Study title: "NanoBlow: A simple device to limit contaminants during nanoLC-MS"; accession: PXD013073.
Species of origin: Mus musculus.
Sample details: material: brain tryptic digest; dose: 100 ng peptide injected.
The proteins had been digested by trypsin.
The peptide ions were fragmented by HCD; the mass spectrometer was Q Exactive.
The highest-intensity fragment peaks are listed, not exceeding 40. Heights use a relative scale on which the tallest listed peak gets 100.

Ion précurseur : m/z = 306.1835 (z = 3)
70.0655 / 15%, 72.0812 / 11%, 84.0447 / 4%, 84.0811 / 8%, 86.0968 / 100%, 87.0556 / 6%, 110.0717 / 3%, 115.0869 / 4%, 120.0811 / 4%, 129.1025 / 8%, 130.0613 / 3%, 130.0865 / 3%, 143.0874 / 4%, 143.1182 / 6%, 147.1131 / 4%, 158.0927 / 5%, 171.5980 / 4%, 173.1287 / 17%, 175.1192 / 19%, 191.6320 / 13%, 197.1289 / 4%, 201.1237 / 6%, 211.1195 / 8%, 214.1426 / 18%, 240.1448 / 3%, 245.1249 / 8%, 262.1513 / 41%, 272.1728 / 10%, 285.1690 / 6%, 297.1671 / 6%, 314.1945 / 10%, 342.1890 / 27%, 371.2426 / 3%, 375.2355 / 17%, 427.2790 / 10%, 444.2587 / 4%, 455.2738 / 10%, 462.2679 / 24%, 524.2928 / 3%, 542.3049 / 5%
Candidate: LRGQSVTR 90%
Modified residues: none
Elemental formula: C37H69N15O12
Precursor mass error: +4.0 ppm
Share of listed intensity explained: 56%
Bonds covered: 3 of 7
Peak annotations: 175.1192: y1, 375.2355: y3, 462.2679: y4, 455.2738: b4, 542.3049: b5, 158.0927: y1-NH3, 444.2587: y4-H2O, 524.2928: b5-H2O, 427.2790: a4, 173.1287: int(VT-CO), 201.1237: int(VT), 342.1890: int(RGQ), 72.0812: Imm-V, 84.0447: Imm-Q-NH3, 86.0968: Imm-L/I